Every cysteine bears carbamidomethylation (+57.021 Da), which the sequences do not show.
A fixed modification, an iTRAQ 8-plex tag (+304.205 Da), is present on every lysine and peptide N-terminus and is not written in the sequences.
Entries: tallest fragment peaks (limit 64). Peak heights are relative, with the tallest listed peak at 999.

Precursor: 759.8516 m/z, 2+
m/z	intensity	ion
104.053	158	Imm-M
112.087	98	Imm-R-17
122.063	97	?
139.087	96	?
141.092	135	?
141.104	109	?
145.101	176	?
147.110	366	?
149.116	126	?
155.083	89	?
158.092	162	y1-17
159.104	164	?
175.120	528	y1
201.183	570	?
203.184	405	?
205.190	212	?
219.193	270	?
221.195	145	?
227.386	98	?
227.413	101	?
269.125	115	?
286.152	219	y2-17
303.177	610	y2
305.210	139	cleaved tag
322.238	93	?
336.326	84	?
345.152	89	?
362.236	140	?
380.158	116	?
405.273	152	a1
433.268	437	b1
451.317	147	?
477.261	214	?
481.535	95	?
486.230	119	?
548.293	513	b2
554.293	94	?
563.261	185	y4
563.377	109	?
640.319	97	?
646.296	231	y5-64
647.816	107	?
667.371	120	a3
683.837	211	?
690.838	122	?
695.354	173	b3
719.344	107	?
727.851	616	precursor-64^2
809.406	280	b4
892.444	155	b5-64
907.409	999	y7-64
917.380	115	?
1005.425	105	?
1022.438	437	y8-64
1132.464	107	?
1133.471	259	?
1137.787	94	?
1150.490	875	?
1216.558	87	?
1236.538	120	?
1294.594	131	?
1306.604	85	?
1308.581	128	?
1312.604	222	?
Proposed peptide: QDFNM(+15.99)MEQR
Probability: 90%
Close rivals: QDFNMM(+15.99)EQR [5%]
Elemental formula: C55[13C]7H99N18[15N]O21S2
Cleavages seen: 7 of 8
Residues the ladder does not order: M6-E7

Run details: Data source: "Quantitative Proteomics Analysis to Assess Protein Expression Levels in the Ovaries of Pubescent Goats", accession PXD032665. The biological material was derived from Capra hircus. Sample details: strain: Anhui white goat; material: ovary; itraq mix: prepubertal and pubertal ovaries. Cleavage enzyme: trypsin. Measurements were performed with Q Exactive HF as the instrument.